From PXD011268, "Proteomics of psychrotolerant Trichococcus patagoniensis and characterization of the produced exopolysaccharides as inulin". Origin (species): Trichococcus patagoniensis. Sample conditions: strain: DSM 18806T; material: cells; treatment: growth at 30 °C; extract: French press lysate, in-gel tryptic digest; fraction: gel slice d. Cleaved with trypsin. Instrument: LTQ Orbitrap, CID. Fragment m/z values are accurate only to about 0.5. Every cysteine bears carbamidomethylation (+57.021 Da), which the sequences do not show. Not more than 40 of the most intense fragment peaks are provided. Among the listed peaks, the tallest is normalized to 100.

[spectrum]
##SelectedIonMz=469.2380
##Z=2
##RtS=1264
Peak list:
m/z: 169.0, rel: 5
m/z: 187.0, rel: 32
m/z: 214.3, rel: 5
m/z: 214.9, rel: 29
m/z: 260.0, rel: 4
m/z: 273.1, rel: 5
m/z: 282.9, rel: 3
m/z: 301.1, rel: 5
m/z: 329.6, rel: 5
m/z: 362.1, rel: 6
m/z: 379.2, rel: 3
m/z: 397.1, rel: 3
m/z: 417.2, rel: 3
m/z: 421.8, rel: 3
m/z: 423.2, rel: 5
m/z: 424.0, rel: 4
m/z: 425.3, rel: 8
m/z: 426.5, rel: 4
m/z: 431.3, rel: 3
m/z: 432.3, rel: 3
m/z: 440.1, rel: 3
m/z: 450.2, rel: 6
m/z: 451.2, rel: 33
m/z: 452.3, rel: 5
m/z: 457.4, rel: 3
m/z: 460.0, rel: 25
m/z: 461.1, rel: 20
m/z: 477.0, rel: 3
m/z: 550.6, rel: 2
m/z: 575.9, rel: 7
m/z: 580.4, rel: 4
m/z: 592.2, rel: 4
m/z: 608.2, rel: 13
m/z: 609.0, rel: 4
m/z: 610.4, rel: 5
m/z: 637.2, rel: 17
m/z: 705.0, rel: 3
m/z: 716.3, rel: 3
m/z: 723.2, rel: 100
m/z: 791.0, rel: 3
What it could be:
- DVDFVNTK [0.98]
Mods: none
Elemental formula: C41H64N10O15
Precursor error: +6.6 ppm
Explained intensity: 53%
Bond coverage: 4 of 7
Organism: Trichococcus patagoniensis
Precursor neutral mass: 936.461 Da
Assignments:
- y6+, 723.2
- a2+, 187.0
- b2+, 214.9
- precursor-H2O++, 460.0
- y5+, 608.2
- y3+, 362.1
- y5+ M+1, 609.0
- b4+, 477.0